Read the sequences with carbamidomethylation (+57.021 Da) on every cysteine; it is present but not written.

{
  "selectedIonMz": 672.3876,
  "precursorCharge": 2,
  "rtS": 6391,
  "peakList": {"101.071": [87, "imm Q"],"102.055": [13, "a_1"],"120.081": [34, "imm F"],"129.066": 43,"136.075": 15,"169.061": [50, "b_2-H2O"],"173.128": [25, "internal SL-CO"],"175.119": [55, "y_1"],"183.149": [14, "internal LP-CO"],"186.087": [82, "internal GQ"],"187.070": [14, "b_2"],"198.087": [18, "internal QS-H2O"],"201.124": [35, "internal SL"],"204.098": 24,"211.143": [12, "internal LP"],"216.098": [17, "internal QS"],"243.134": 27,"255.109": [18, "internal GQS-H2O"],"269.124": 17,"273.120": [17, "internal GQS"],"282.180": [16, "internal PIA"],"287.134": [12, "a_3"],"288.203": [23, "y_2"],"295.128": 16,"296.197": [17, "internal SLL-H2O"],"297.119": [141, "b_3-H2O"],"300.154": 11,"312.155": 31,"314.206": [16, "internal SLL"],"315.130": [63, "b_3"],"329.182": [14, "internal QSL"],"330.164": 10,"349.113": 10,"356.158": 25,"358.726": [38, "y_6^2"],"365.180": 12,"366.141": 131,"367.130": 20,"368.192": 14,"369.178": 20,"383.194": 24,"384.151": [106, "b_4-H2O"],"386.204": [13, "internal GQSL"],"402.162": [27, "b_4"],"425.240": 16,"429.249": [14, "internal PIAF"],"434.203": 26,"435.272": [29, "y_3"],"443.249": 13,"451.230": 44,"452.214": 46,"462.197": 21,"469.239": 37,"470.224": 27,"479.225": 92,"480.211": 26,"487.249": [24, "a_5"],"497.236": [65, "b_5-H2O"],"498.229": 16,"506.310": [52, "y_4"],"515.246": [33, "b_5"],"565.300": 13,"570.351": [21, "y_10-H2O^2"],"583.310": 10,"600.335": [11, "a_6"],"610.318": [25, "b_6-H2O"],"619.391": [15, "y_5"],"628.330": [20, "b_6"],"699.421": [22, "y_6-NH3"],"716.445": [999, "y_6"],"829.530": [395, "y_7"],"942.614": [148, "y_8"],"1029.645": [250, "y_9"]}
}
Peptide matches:
1. EGQSLLPIAFLR - confident
Theoretical neutral mass: 1342.7609 Da
Bonds covered: 10 of 11
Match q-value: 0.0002
Precursor neutral mass: 1342.761 Da

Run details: Organism: Methylocystis hydrogenophila. For digestion, trypsin was used. Instrument: Q Exactive.